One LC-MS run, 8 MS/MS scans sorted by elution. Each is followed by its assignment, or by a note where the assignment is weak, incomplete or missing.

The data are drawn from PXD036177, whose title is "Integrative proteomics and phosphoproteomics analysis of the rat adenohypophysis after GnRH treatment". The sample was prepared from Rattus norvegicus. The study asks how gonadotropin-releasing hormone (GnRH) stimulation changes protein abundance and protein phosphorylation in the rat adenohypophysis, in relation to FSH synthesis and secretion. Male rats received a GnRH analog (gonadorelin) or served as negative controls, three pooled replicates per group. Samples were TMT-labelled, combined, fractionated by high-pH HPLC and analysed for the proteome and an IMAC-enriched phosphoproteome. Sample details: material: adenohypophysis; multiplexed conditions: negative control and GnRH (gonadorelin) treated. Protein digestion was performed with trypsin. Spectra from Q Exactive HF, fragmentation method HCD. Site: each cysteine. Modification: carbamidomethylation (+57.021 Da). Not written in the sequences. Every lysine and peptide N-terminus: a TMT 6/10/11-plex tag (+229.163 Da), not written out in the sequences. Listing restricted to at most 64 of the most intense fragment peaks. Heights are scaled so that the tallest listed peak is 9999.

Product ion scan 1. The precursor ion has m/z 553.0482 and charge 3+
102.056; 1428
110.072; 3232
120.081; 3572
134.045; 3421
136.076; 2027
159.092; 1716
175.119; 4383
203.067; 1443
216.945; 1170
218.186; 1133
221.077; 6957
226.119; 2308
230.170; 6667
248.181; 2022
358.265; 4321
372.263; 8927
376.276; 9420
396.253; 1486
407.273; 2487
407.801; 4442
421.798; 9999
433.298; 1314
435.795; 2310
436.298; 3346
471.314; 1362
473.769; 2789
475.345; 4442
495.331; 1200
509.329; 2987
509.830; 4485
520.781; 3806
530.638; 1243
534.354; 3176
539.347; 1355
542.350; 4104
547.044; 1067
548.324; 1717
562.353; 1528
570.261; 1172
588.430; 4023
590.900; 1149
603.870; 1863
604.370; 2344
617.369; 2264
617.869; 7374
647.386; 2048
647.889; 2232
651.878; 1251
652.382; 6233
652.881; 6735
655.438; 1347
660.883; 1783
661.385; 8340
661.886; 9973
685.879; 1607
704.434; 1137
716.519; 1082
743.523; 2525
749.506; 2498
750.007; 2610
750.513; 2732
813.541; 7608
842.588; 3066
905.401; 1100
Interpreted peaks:
y1 376.276
y2 475.345
y3 588.430
y5 813.541
y5^2+ 407.273
b3 743.523
b3^2+ 372.263
b4 842.588
b4^2+ 421.798
b6^2+ 534.354
b7^2+ 590.900
y1-18 358.265
cleaved tag 230.170
Best candidate: KGVVPQLVK selected as M+2
Est. probability: 98%

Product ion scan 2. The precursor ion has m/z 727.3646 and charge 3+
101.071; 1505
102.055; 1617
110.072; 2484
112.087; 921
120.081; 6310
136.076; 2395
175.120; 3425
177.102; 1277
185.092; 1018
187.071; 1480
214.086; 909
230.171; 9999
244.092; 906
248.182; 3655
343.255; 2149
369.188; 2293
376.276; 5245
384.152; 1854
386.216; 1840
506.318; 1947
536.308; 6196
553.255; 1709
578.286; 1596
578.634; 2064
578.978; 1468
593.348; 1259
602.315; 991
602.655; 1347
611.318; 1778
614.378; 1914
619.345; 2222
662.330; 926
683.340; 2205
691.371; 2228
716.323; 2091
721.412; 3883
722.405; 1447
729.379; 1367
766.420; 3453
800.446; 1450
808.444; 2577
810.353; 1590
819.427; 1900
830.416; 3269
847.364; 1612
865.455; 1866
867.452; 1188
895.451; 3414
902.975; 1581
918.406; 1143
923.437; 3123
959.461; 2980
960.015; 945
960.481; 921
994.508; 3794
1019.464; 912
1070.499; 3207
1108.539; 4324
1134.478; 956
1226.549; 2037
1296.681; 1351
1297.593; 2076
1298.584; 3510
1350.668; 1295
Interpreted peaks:
y1 376.276
y2 536.308
y3 683.340
y4 830.416
y5 959.461
b1 343.255
b2 506.318
b3 593.348
b4 721.412
b5 808.444
b6 865.455
b7 994.508
b8 1108.539
b10 1350.668
y3-64 619.345
y5-64 895.451
y8-18 1297.593
y8-17 1298.584
imm. Q 101.071
imm. E 102.055
imm. F 120.081
imm. Y 136.076
cleaved tag 230.171
Best candidate: IYSQSGENIEFM(+15.99)CK
Est. probability: 99%

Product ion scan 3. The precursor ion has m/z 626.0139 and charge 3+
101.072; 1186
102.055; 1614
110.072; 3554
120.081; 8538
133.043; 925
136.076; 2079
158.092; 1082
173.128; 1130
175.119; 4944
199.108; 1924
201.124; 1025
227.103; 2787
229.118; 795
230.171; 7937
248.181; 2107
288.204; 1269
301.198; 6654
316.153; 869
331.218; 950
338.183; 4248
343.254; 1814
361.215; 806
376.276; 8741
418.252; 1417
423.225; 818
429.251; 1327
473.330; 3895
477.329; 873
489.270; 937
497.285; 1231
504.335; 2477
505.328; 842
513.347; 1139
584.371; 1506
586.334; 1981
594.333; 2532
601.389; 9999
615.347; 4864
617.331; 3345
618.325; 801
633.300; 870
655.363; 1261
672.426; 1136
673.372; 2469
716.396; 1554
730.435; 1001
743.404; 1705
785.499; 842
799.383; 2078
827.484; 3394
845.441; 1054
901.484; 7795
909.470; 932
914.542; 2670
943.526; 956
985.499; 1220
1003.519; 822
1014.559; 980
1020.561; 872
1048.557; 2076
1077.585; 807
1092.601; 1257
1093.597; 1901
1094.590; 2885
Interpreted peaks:
y1 376.276
y2 504.335
y3 601.389
y3^2+ 301.198
y4 730.435
y5 827.484
b1 331.218
b2 418.252
b4 586.334
b5 673.372
b7 901.484
b8 1048.557
b5-18 655.363
a8 1020.561
internal-SL-28 173.128
internal-PE-28 199.108
internal-SL 201.124
internal-PE 227.103
internal-LD 229.118
internal-SLD 316.153
imm. Q 101.072
imm. E 102.055
imm. F 120.081
cleaved tag 230.171
Best candidate: TSPASLDFPEPQK selected as M+1
Est. probability: 99%

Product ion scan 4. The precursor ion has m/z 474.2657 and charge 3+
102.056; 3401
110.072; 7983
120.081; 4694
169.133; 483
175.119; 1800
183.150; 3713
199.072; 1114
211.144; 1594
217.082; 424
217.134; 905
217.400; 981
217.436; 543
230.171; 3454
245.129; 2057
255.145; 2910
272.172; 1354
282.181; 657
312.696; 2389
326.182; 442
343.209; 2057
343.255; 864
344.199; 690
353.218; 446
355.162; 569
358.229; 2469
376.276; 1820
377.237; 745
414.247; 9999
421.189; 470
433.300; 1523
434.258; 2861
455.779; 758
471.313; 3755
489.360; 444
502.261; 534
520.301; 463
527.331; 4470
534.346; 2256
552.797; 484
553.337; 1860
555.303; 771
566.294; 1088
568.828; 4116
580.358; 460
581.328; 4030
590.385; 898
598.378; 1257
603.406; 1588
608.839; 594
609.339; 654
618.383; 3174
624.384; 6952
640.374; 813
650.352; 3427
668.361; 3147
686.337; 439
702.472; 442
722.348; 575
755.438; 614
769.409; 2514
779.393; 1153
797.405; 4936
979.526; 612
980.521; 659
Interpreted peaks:
y1 175.119
y2 272.172
y3 343.209
y4 414.247
y5 527.331
y6 624.384
y6^2+ 312.696
b1 377.237
b2 434.258
b3 581.328
b4 668.361
b5 797.405
y2-17 255.145
y3-17 326.182
b4-18 650.352
b5-18 779.393
a3 553.337
a5 769.409
internal-PL-28 183.150
internal-SE-18 199.072
internal-PL 211.144
internal-SE 217.082
internal-PLA 282.181
internal-PLAA 353.218
imm. E 102.056
imm. F 120.081
cleaved tag 230.171
Best candidate: FGFSEPLAAPR
Est. probability: 99%

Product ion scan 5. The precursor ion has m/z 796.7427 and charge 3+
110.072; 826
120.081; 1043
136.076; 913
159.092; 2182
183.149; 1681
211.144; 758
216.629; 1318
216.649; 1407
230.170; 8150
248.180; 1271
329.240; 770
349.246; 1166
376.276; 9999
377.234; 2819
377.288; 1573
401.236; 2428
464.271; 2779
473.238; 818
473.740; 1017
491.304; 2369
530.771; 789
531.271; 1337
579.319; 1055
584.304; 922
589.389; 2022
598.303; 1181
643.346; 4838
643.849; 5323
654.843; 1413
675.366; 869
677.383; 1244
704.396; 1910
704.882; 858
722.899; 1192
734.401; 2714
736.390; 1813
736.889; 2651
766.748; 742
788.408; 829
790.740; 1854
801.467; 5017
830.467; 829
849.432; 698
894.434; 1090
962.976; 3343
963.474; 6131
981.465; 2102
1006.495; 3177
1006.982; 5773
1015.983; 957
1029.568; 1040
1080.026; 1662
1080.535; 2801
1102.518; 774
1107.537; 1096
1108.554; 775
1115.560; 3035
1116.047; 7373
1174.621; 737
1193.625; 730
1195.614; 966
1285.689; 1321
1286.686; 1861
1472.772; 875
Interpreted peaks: none made
Best candidate: no reliable match

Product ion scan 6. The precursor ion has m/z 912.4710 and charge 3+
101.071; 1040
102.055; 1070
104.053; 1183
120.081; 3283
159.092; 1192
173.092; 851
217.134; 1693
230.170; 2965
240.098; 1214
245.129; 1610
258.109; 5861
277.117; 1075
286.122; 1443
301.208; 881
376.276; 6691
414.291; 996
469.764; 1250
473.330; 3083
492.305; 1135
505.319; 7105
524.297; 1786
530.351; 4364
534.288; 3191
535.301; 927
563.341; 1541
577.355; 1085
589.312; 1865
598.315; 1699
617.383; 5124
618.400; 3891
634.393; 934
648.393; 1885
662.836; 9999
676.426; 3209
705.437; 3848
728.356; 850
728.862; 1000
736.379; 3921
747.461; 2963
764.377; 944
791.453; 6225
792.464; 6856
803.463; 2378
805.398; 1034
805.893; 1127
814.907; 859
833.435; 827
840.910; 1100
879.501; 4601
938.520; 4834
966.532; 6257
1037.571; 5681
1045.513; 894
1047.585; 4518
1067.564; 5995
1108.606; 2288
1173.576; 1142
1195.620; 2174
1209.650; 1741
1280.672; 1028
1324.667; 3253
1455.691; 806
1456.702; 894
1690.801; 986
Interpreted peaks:
y1 376.276
y2 505.319
y3 618.400
y4 705.437
y5 792.464
y6 879.501
y7 966.532
y8 1037.571
y9 1108.606
y10 1209.650
b2 492.305
b3 563.341
b4 676.426
b5 791.453
b6 938.520
b7 1067.564
b8 1195.620
b9 1324.667
internal-AT 173.092
internal-EQ-18 240.098
internal-EQ 258.109
internal-FE 277.117
imm. Q 101.071
imm. E 102.055
imm. M 104.053
imm. F 120.081
cleaved tag 230.170
Best candidate: YVALDFEQEMATAASSSSLEK
Est. probability: 99%

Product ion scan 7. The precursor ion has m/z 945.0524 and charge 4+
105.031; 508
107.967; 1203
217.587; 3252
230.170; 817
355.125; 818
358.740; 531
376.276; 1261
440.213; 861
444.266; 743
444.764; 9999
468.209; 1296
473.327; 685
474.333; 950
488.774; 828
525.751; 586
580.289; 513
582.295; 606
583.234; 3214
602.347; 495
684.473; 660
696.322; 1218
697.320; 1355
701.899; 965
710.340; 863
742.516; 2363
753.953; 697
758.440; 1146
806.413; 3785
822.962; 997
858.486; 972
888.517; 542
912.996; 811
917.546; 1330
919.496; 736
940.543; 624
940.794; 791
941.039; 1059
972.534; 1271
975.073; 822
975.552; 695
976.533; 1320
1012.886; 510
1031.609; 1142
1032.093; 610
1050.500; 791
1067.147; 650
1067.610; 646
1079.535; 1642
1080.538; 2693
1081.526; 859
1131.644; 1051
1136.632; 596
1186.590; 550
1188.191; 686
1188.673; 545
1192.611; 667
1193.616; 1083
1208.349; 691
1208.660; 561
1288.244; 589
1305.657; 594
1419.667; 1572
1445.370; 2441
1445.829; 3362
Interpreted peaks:
y4 742.516
y11^2+ 753.953
y14^2+ 917.546
y15^2+ 975.073
y16^2+ 1031.609
y17^2+ 1067.147
y18^2+ 1131.644
y19^2+ 1188.191
y21^2+ 1288.244
b2^2+ 358.740
b4 888.517
b4^2+ 444.764
b10^2+ 701.899
b11^2+ 758.440
b12^2+ 822.962
b13^2+ 858.486
b15^2+ 972.534
b23^3+ 940.543
p-17^4+ 940.794
cleaved tag 230.170
p-17^4+ 13C 941.039
Best candidate: KEGN(+0.98)ASGVSLLEALDTILPPTRPTDKPLR
Est. probability: 90%

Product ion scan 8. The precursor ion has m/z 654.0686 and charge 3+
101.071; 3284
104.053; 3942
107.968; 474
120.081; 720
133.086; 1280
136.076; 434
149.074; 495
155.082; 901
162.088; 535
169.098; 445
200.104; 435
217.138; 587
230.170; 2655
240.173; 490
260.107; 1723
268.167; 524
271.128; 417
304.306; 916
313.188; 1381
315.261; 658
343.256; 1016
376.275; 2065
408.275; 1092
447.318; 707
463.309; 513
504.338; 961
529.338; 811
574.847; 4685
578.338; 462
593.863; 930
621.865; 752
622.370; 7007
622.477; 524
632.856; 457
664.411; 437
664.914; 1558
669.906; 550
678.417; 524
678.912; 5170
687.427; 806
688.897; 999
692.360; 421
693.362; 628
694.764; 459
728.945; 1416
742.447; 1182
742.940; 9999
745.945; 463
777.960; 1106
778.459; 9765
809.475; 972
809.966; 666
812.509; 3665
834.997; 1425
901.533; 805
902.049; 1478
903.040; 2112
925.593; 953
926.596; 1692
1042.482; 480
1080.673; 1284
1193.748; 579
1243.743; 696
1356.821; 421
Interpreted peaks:
y1 376.275
y2 447.318
y3 504.338
y9^2+ 574.847
y11^2+ 688.897
y13^2+ 809.475
b1 343.256
b5 812.509
b6 925.593
a1 315.261
imm. Q 101.071
cleaved tag 230.170
Best candidate: IQLLDLPGIIEGAK, carrying a sodium ion in place of a proton (+21.982 Da) at an undetermined site
Est. probability: 90%